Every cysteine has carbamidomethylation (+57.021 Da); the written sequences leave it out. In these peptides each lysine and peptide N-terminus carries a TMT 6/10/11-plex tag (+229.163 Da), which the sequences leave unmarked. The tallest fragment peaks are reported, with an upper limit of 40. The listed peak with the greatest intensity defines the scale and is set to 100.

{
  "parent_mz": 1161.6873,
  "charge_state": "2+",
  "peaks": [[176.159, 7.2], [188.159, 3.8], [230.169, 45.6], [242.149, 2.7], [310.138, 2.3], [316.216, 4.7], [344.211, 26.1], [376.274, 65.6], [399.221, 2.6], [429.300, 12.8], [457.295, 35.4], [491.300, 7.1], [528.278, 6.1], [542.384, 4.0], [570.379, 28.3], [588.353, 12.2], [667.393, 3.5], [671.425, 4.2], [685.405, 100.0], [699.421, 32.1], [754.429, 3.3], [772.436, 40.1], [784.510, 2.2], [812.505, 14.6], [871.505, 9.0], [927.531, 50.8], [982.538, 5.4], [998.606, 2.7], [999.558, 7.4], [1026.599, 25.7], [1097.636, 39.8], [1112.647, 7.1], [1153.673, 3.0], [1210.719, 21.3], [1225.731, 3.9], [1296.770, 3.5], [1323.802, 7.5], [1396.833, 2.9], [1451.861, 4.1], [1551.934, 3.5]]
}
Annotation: y1 376.274; y2 491.300; y3 588.353; y4 685.405; y5 772.436; y6 871.505; y7 999.558; y8 1112.647; y9 1225.731; y10 1296.770; b1 344.211; b2 457.295; b3 570.379; b4 699.421; b5 812.505; b6 927.531; b7 1026.599; b8 1097.636; b9 1210.719; b10 1323.802; b11 1451.861; y4-H2O 667.393; y5-H2O 754.429; y7-NH3 982.538; a1 316.216; a2 429.300; a3 542.384; a4 671.425; a5 784.510; a7 998.606; internal IQ 242.149; internal PPD 310.138; internal LDVA 399.221; whole tag 230.169
Candidates:
1) NLIELDVALIQVSPPDK 99%
Modified residues: only the fixed ones; Elemental formula: C100[13C]8H182N22[15N]2O31; Explained intensity: 96%; Backbone bonds with an ion: 16 of 16; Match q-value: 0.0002; Observed mass: 2321.360 Da; Stretches of unproven order: none

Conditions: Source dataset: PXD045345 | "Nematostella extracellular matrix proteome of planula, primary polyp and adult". The specimen is from Nematostella vectensis. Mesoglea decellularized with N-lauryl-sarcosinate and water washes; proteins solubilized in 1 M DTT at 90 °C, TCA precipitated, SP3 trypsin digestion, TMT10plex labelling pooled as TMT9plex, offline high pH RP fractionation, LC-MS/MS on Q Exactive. Sample details: material: decellularized mesoglea (extracellular matrix). Protease used: trypsin. Measured on Q Exactive.